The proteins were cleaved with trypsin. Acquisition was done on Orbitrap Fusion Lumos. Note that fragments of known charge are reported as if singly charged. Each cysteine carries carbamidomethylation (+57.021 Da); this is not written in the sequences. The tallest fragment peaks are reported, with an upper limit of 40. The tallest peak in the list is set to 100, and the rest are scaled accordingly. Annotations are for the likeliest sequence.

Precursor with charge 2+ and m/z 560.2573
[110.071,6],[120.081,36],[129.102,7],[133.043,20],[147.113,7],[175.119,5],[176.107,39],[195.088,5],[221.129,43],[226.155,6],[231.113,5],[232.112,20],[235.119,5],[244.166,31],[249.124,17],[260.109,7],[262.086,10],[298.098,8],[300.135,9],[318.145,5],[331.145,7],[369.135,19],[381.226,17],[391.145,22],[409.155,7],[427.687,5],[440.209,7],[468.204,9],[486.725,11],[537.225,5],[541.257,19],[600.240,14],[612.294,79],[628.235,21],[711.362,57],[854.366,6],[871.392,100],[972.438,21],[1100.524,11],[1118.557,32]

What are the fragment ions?
147.113  y1 +K
244.166  y2 +P
381.226  y3 +H
541.257  y4 +C
612.294  y5 +A
711.362  y6 +V
871.392  y7 +C
972.438  y8 +T
486.725  y8^2
249.124  b2 +FT
409.155  b3 +C
129.102  y1-H2O
226.155  y2-H2O
854.366  y7-NH3
427.687  y7-NH3^2
231.113  b2-H2O
391.145  b3-H2O
221.129  a2
232.112  internal CV-CO
235.119  internal HP
260.109  internal CV
262.086  internal TC
298.098  internal CH
331.145  internal CVA
369.135  internal ACH
468.204  internal VACH
110.071  H immonium
120.081  F immonium
133.043  C(cam) immonium

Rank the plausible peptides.
FTCVACHPK
Confidence: very strong, 99%
Other possibilities: none

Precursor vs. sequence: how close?
A theoretical m/z of 560.2573 puts the error at -0.1 ppm.